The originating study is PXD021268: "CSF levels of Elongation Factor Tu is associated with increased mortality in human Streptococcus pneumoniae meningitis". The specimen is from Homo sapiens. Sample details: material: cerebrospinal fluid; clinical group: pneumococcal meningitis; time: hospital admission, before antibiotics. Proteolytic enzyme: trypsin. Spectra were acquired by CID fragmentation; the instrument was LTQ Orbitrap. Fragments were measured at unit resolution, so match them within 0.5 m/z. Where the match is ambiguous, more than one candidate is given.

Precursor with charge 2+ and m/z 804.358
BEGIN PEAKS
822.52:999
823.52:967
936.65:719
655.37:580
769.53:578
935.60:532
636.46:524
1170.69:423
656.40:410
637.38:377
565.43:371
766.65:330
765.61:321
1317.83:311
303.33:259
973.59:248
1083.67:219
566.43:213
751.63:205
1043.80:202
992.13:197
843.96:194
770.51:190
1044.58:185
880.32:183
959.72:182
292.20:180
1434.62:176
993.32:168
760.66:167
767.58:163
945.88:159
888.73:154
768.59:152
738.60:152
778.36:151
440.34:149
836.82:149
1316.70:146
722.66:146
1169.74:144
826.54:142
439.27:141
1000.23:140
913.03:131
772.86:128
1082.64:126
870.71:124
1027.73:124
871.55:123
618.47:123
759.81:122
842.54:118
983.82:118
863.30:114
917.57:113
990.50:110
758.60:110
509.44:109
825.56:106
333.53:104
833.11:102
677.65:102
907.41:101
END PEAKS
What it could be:
  (+57.02)-SFFSFLGEAFDGAR (55%)
  something unlisted (45%)
Assigned peaks:
292.20 b2
303.33 y3
439.27 b3
565.43 y5
618.47 y6-H2O
636.46 y6
655.37 b5-H2O
758.60 a6
765.61 y7
822.52 y8
825.56 b7-H2O
917.57 y9-H2O
935.60 y9
1082.64 y10
1169.74 y11
1316.70 y12